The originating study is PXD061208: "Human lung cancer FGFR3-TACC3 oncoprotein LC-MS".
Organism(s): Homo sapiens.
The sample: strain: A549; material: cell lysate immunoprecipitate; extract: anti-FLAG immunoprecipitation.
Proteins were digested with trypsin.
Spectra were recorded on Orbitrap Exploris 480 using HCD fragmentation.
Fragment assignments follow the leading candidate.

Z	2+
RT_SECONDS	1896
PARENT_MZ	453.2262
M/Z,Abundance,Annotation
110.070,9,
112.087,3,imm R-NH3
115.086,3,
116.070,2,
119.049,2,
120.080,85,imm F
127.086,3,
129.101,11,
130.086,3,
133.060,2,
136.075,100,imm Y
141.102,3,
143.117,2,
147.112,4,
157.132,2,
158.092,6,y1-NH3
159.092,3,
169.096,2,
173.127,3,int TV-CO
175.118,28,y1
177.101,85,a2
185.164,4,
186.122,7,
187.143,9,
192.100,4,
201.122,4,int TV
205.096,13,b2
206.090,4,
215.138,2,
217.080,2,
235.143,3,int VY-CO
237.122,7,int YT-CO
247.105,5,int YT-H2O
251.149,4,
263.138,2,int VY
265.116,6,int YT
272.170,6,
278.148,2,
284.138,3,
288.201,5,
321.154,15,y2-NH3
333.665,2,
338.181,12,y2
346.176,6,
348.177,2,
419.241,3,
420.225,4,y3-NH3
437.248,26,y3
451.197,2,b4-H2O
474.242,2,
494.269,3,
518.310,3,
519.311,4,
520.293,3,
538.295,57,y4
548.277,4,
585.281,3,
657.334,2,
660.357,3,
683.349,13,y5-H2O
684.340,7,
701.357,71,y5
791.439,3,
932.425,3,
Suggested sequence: GFYTVYR
Estimated confidence: 99%
Explained intensity: 78%
Protein: DnaJ homolog subfamily C member 21 (DNAJC21, Q5F1R6)
Position in protein: 106-112
Precursor neutral mass: 904.438 Da
Stretches of unproven order: G1-F2